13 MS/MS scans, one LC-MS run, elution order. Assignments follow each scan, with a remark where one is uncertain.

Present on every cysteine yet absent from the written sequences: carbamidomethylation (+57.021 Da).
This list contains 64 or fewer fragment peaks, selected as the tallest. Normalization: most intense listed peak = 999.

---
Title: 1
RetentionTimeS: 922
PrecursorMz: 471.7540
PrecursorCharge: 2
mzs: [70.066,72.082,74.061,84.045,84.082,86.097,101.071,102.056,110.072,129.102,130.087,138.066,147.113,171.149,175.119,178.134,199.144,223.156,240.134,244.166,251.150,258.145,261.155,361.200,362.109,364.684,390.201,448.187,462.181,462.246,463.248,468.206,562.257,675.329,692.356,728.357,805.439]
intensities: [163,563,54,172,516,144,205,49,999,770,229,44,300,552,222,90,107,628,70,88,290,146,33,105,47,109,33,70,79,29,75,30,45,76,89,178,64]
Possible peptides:
1) HIQTTSQK: 85%
Mods: none | Calculated mass: 941.4930 Da | From protein: Nucleolar complex protein 2 (LMXM_18_1610, E9ARU5) | Position in protein: 560-567 | Residues the ladder does not order: Q3-T4, T5-Q7
Peak labels:
T immonium: 74.061
Q-NH3 immonium: 84.045
K-NH3 immonium: 84.082
L/I immonium: 86.097
Q immonium: 101.071
H immonium: 110.072
y1-H2O: 129.102
y1-NH3: 130.087
y1: 147.113
a2: 223.156
b2: 251.150
y2-NH3: 258.145
b3-H2O: 361.200
b4-H2O: 462.246
y4: 463.248
y6-NH3: 675.329
y6: 692.356
y7: 805.439

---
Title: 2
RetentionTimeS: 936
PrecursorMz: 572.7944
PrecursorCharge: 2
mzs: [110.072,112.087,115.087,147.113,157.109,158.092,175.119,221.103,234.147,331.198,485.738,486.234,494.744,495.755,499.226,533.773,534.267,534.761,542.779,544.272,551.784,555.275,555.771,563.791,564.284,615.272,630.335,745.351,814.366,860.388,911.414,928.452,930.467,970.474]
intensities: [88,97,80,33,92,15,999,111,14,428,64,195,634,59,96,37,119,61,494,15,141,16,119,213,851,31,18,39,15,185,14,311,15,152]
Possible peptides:
1) REAEEQARR: 65%
Peak labels:
R-NH3 immonium: 112.087
y1-H2O: 157.109
y1-NH3: 158.092
y1: 175.119
b8²⁺: 485.738
b4: 486.234
y8²⁺: 494.744
precursor-H2O²⁺: 563.791
precursor-NH3²⁺: 564.284
b5: 615.272
b7: 814.366
b8: 970.474

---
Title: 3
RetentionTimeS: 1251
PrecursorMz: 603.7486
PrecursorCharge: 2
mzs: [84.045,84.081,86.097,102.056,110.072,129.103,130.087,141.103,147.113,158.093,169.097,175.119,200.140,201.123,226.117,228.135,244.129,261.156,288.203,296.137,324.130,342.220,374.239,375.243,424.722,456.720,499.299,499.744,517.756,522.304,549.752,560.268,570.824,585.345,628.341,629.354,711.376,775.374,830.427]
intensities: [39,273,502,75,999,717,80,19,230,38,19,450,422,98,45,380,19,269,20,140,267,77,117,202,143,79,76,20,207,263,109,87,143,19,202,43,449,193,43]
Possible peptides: not identified

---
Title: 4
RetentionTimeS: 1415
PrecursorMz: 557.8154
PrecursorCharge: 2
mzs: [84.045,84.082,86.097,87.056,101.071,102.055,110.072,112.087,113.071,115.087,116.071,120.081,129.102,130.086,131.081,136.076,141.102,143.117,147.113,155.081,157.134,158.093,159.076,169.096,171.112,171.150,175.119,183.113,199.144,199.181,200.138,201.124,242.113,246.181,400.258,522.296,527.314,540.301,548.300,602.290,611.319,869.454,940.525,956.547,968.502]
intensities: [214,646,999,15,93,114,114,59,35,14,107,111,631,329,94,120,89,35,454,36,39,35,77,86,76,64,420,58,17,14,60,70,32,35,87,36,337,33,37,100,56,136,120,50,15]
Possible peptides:
1) ASTADRIPGVK: 80%
Peak labels:
K-NH3 immonium: 84.082
L/I immonium: 86.097
R-NH3 immonium: 112.087
y1-H2O: 129.102
y1-NH3: 130.086
a2: 131.081
y1: 147.113
b2: 159.076
b3-H2O: 242.113
y2: 246.181
y4: 400.258
y10²⁺: 522.296
b6: 602.290
b9: 869.454
a10: 940.525
y9: 956.547
b10: 968.502

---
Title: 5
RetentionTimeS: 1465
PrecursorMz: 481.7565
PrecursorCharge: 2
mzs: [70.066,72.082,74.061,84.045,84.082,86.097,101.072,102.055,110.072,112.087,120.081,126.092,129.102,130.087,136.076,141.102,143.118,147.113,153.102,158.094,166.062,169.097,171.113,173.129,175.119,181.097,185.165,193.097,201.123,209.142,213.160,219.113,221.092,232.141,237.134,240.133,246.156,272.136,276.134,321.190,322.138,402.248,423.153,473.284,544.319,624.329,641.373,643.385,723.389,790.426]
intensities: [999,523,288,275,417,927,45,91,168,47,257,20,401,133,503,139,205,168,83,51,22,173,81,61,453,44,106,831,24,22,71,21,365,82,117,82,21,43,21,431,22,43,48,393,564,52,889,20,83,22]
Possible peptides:
1) GYTPAAINR: 90%
Mods: none | Calculated mass: 961.4981 Da | From protein: glutamine--tRNA ligase (LMXM_15_1440, E9AQD9) | Position in protein: 315-323 | Residues the ladder does not order: G1-Y2, I7-N8
Peak labels:
P immonium: 70.066
T immonium: 74.061
L/I immonium: 86.097
R-NH3 immonium: 112.087
Y immonium: 136.076
internal PA-CO: 141.102
y1-NH3: 158.094
internal PA: 169.097
y1: 175.119
a2: 193.097
b2: 221.092
internal PAA: 240.133
y2-NH3: 272.136
y6²⁺: 321.190
b3: 322.138
y3: 402.248
y4: 473.284
y5: 544.319
y6: 641.373

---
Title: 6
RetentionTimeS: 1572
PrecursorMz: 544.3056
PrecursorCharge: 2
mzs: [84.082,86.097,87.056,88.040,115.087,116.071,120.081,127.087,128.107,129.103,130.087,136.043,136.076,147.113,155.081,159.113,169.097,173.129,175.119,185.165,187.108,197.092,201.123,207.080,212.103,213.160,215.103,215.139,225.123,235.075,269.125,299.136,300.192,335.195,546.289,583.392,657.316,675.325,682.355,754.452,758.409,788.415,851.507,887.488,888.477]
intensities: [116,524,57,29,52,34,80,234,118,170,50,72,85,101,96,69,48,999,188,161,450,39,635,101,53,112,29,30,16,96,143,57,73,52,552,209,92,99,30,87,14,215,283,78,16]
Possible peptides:
1) SLVLEPNSTK: 85%
Mods: none | Calculated mass: 1086.5921 Da | From protein: Helicase ATP-binding domain-containing protein (LMXM_03_0690, E9AJV2) | Position in protein: 263-272 | Residues the ladder does not order: S1-L2, P6-N7, S8-T9
Peak labels:
K-NH3 immonium: 84.082
L/I immonium: 86.097
N immonium: 87.056
y1-H2O: 129.103
y1-NH3: 130.087
y1: 147.113
a2: 173.129
internal LV-CO: 185.165
b2: 201.123
internal PN: 212.103
internal LV: 213.160
internal PNS: 299.136
b3: 300.192
y3: 335.195
y5: 546.289
y6-H2O: 657.316
y6: 675.325
y7: 788.415
y8: 887.488

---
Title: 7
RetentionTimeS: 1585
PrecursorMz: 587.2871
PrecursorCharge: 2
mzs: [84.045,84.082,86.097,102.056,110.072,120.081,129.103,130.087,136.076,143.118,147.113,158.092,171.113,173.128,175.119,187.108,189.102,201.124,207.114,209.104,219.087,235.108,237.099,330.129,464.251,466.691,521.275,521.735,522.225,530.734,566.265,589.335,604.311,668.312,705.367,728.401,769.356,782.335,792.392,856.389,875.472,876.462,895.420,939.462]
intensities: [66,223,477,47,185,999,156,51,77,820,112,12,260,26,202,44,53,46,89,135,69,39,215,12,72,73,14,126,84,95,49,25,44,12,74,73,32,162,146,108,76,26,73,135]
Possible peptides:
1) AVFSTM(ox)NM(ox)LK: 80%
Peak labels:
K-NH3 immonium: 84.082
L/I immonium: 86.097
F immonium: 120.081
y1-H2O: 129.103
y1-NH3: 130.087
a2: 143.118
y1: 147.113
b2: 171.113
internal FS-CO: 207.114
internal FS: 235.108
y4: 521.275
y5-CH4SO: 604.311
y5: 668.312
y6: 769.356
y7-CH4SO: 792.392
y7: 856.389
y8-CH4SO: 939.462

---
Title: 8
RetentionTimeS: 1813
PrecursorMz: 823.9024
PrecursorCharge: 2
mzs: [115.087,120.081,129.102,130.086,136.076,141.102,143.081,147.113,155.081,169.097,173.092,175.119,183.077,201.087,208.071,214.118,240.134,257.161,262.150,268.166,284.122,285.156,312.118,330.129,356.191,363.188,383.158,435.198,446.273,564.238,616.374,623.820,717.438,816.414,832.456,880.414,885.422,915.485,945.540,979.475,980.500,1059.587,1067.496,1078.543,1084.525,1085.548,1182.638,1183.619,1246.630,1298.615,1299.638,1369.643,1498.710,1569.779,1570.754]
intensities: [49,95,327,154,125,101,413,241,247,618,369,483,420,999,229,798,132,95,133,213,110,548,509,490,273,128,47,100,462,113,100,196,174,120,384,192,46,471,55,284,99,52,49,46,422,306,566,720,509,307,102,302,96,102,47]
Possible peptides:
1) EAEAPAVVM(ox)QELSEK: 98%
Mods: oxidation on M9 | Calculated mass: 1645.7869 Da | From protein: C2 DOCK-type domain-containing protein (LMXM_08_29_0110, E9AM68) | Position in protein: 794-808 | Residues the ladder does not order: E1-A2, P5-A6, M9-L12, S13-E14
Peak labels:
y1-H2O: 129.102
y1-NH3: 130.086
y1: 147.113
a2: 173.092
b2-H2O: 183.077
b2: 201.087
internal APA: 240.134
internal PAV: 268.166
b3-H2O: 312.118
b3: 330.129
y3: 363.188
b4-H2O: 383.158
y11²⁺: 623.820
y7-CH4SO: 816.414
y7: 880.414
y8: 979.475
y9: 1078.543
y11-CH4SO: 1182.638
y11: 1246.630

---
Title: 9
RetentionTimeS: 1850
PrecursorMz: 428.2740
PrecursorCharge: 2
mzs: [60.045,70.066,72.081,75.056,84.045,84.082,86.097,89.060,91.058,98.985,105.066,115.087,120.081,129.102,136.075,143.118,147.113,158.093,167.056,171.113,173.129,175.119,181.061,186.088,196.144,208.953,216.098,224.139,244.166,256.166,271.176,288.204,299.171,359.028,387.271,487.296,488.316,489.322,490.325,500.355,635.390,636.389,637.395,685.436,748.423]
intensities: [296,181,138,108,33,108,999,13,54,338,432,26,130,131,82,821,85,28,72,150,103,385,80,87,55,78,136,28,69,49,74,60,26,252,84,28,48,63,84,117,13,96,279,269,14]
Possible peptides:
1) GIGQIVLR: 85%
Mods: none | Calculated mass: 854.5338 Da | From protein: Protein transport protein Sec24C (LMXM_25_1340, E9AXL3) | Position in protein: 552-559 | Residues the ladder does not order: G1-I2, G3-Q4
Peak labels:
V immonium: 72.081
Q-NH3 immonium: 84.045
L/I immonium: 86.097
a2: 143.118
y1-NH3: 158.093
b2: 171.113
y1: 175.119
internal GQ: 186.088
y2-NH3: 271.176
y2: 288.204
internal IGQ: 299.171
y3: 387.271
y4: 500.355
y6: 685.436

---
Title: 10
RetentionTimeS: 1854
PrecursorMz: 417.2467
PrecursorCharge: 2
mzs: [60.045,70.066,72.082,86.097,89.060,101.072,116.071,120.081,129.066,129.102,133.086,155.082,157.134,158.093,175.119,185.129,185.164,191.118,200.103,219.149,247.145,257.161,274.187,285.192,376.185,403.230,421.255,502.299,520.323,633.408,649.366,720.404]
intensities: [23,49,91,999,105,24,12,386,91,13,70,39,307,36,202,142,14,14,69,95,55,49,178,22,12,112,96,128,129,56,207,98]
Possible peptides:
1) LAFVEVR: 98%
Mods: none | Calculated mass: 832.4807 Da | From protein: DNA-directed RNA polymerase I subunit RPA1 (LMXM_16_1350, E9AQU6) | Position in protein: 41-47 | Residues the ladder does not order: none
Peak labels:
V immonium: 72.082
L/I immonium: 86.097
F immonium: 120.081
a2: 157.134
y1-NH3: 158.093
y1: 175.119
b2: 185.129
internal FV-CO: 219.149
internal FV: 247.145
y2-NH3: 257.161
y2: 274.187
internal FVE: 376.185
y3: 403.230
y4: 502.299
y5: 649.366
y6: 720.404

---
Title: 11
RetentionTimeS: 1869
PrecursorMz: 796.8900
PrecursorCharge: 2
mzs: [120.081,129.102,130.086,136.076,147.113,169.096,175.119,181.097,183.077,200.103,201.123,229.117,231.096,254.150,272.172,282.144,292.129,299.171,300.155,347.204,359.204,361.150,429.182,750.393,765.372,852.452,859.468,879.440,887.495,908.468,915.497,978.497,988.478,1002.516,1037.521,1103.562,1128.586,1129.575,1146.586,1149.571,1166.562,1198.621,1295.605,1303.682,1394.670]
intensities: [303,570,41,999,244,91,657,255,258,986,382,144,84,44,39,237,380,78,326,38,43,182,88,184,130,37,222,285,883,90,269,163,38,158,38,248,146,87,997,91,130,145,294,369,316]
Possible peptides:
1) EVAM(ox)PAVESAAQAFR: 95%
Mods: oxidation on M4 | Calculated mass: 1591.7664 Da | From protein: TOG domain-containing protein (LMXM_18_0820, E9ARL9) | Position in protein: 468-482 | Residues the ladder does not order: E1-V2, P5-A6, S9-F14
Peak labels:
F immonium: 120.081
y1: 175.119
a2: 201.123
b2: 229.117
b3-H2O: 282.144
b3: 300.155
b4-H2O: 429.182
y7: 750.393
y8: 879.440
y9: 978.497
y11-H2O: 1128.586
y11-NH3: 1129.575
y11: 1146.586

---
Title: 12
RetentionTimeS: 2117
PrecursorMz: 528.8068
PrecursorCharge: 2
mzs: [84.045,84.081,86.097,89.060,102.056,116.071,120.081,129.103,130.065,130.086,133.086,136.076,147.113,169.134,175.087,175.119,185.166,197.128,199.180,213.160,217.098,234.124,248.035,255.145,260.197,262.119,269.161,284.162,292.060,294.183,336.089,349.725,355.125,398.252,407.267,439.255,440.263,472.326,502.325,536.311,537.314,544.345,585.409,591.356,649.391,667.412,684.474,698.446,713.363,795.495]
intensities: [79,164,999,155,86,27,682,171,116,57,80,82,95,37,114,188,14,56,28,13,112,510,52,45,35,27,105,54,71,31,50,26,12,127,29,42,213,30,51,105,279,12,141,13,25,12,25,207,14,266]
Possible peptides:
1) NFPPVLELK: 60%
Peak labels:
E-H2O immonium: 84.045
K-NH3 immonium: 84.081
L/I immonium: 86.097
E immonium: 102.056
F immonium: 120.081
y1-H2O: 129.103
y1-NH3: 130.086
y1: 147.113
internal PV-CO: 169.134
internal VL-CO: 185.166
internal PV: 197.128
internal VL: 213.160
a2: 234.124
y2: 260.197
b2: 262.119
internal PPV: 294.183
y6²⁺: 349.725
y7²⁺: 398.252
internal PPVL: 407.267
internal PVLE: 439.255
y4: 502.325
internal PPVLE: 536.311
internal PPVLEL: 649.391
y6: 698.446
y7: 795.495

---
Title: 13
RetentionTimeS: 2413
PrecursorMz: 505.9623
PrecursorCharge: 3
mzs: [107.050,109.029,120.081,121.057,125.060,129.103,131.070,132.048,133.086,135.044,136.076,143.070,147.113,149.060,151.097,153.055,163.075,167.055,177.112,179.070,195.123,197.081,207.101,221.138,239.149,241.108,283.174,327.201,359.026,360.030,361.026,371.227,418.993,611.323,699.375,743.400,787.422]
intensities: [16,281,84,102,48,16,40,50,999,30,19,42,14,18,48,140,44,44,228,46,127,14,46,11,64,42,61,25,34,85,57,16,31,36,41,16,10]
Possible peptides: unidentified

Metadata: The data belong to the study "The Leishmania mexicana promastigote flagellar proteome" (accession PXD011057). The origin of the sample is Leishmania mexicana MHOM/GT/2001/U1103. The study defines the protein composition of the Leishmania mexicana promastigote flagellum. Promastigotes were deflagellated by calcium shock and mechanical shearing; isolated flagella and deflagellated cell bodies were each split into detergent-soluble and detergent-insoluble fractions, and the four fractions were compared by label-free spectral index quantitation (SINQ) to find proteins enriched in each. Experimental condition: run type: fraction series; time: promastigote stage; material: deflagellated cell bodies; extract: detergent-soluble (1% octylglucoside supernatant); fraction: gel slice 3. For digestion, trypsin was used. The mass spectrometer was Q Exactive.